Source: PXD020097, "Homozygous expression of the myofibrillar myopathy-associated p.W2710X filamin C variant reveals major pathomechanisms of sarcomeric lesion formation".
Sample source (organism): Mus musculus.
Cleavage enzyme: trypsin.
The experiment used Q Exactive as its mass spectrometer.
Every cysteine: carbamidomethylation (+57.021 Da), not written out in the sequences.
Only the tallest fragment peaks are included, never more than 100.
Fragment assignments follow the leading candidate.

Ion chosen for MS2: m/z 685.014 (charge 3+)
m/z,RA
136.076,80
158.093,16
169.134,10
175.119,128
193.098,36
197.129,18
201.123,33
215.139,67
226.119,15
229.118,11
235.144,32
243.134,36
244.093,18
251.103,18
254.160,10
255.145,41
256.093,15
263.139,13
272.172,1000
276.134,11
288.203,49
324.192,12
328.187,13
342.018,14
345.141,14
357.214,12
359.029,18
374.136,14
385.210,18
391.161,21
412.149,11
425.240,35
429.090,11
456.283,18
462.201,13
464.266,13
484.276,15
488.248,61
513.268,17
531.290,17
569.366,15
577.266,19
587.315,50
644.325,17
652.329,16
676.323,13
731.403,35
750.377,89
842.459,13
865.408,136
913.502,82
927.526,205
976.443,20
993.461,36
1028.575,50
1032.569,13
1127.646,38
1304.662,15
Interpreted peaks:
175.12: y1 +R
272.17: y2 +P
488.25: y4 +TD
587.32: y5 +V
750.38: y6 +Y
865.41: y7 +D
993.46: y8 +Q
357.21: b3 +LKD
569.37: b5 +IV
842.46: b8 +GSE
913.50: b9 +A
652.33: b12²⁺ +FQD
158.09: y1-NH3
254.16: y2-H2O
255.15: y2-NH3
976.44: y8-NH3
201.12: int(VT)
229.12: int(DI)
235.14: int(YV-CO)
244.09: int(QD)
263.14: int(YV)
276.13: int(FQ)
328.19: int(DIV)
345.14: int(GSEA)
385.21: int(DIVG)
391.16: int(FQD)
456.28: int(KDIV)
462.20: int(AFQD)
136.08: imm. Y
Peptide: LKDIVGSEAFQDYVTDPR
Conf.: secure
Elemental formula: C91H141N23O31
Calculated monoisotopic mass: 2052.0164 Da
Bond coverage: 11 of 17
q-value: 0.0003
Source protein: Ryanodine receptor 1 (Ryr1, E9PZQ0)
Taxon: Mus musculus
Precursor neutral mass: 2052.020 Da
Probably co-isolated: EIVTPVTVQDLR, 2+, precursor 685.39. Ions: b2 243.13, y2 288.20, y4 531.29, y6 731.40, y8 927.53, y9 1028.58, y10 1127.65